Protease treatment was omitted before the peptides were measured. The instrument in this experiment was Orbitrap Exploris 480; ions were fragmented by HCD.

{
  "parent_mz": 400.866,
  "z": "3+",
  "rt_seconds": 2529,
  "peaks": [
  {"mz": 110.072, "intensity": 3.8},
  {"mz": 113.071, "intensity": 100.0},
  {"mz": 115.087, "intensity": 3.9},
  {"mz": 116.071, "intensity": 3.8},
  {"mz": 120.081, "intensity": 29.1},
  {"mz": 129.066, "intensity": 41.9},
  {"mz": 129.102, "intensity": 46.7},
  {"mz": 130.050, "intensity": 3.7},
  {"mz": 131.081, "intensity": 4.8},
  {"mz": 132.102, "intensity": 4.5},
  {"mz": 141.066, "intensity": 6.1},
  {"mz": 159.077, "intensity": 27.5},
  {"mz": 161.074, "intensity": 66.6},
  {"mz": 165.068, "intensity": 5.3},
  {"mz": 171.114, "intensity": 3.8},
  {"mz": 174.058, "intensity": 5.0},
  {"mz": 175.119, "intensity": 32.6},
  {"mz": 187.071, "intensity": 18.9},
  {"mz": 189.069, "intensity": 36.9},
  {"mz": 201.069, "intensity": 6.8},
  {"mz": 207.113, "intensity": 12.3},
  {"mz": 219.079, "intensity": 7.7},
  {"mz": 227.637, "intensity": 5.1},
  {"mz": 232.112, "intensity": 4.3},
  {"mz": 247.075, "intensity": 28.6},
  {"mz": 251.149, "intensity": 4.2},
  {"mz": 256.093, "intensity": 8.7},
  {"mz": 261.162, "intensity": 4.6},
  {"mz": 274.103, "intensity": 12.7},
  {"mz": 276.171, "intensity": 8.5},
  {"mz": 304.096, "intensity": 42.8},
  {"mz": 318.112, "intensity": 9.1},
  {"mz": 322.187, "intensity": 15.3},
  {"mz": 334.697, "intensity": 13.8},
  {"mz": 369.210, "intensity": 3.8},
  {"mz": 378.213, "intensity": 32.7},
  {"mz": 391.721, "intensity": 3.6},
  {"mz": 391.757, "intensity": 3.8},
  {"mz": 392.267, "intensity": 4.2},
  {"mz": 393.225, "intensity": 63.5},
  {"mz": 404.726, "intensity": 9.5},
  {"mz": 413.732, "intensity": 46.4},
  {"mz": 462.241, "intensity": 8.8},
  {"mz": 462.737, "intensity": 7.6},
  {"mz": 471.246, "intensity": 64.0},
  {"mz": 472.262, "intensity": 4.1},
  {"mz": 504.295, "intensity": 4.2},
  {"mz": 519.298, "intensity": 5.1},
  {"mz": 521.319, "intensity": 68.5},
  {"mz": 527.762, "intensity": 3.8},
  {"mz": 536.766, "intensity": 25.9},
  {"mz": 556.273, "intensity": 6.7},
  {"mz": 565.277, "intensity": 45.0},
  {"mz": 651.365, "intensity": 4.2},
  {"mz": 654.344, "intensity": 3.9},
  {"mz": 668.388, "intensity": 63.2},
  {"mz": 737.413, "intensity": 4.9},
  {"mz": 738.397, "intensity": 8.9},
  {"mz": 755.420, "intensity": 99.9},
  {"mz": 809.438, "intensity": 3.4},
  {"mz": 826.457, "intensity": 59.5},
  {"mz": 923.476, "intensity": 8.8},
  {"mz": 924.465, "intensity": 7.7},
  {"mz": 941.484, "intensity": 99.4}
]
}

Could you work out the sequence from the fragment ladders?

The precursor m/z of 400.866 at charge 3+ translates to a neutral mass of 1199.576 Da.

In the y series, reading runs from the C-terminus and begins at water plus a proton (19.018):
y1 175.119: +156.101 = R
y2 322.187: +147.068 = F
y3 393.225: +71.038 = A
y4 521.319: +128.094 = K
y5 668.388: +147.069 = F
y6 755.420: +87.032 = S
y7 826.457: +71.037 = A
y8 941.484: +115.027 = D
Intact peptide (MH+) less the final y ion: 259.10 = tentatively C(+57.02) + V, or M + Q, order unknown

These steps get as far as {259.10}DASFKAFR, leaving the gaps open.

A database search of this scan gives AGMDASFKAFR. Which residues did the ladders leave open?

Gap 259.10 -> AGM (259.099)
Its calculated mass is 1199.576 Da, and the precursor gives 1199.576.

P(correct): 99%
Explained peaks: y1 = 175.119, y2 = 322.187, y3 = 393.225, y4 = 521.319, y4²⁺ = 261.162, y5 = 668.388, y5²⁺ = 334.697, y6 = 755.420, y6²⁺ = 378.213, y7 = 826.457, y7²⁺ = 413.732, y8 = 941.484, y8²⁺ = 471.246, y9²⁺ = 536.766, y10²⁺ = 565.277, b2 = 129.066, y4-NH3 = 504.295, y5-NH3 = 651.365, y6-H2O = 737.413, y6-NH3 = 738.397, y6-H2O²⁺ = 369.210, y7-NH3 = 809.438, y7-H2O²⁺ = 404.726, y8-H2O = 923.476, y8-NH3 = 924.465, y8-H2O²⁺ = 462.241, y8-NH3²⁺ = 462.737, y9-H2O²⁺ = 527.762, y10-H2O²⁺ = 556.273, a3 = 232.112, internal-AS-CO = 131.081, internal-AS-H2O = 141.066, internal-AS = 159.077, internal-GM-CO = 161.074, internal-DA = 187.071, internal-GM = 189.069, internal-MD-CO = 219.079, internal-MD = 247.075, internal-DAS-H2O = 256.093, internal-DAS = 274.103, internal-FK = 276.171, internal-GMD = 304.096, internal-MDA = 318.112, F immonium = 120.081